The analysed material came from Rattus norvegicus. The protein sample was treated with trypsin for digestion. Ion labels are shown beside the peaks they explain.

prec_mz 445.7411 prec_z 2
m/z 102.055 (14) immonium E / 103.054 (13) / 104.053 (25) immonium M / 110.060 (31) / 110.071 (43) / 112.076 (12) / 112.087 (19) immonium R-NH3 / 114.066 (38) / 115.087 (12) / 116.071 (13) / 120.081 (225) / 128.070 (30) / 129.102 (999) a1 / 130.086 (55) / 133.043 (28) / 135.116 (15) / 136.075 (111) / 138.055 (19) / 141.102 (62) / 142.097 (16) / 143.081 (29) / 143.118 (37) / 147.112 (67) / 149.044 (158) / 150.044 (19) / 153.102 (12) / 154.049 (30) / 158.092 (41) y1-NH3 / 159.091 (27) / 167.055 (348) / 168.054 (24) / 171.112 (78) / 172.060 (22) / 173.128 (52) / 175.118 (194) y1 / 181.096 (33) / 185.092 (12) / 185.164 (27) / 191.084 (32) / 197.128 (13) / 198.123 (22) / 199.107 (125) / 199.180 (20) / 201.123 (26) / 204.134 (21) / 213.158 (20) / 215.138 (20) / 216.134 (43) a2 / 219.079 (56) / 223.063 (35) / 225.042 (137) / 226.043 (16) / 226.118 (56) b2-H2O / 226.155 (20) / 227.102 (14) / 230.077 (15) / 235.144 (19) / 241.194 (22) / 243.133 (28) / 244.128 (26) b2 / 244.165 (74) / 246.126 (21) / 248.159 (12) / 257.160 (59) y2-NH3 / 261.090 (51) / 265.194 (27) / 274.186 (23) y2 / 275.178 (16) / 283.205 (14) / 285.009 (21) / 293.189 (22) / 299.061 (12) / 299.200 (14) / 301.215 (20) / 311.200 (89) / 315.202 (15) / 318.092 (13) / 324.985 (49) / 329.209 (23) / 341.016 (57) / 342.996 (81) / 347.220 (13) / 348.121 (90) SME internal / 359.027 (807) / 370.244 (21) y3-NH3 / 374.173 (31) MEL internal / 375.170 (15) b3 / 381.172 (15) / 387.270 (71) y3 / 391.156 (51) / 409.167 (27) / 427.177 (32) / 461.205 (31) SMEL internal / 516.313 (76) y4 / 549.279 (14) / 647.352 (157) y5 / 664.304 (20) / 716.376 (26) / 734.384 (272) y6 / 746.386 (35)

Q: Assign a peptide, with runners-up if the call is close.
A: [+57.0215]-VSMELVR
Probability correct: 0.90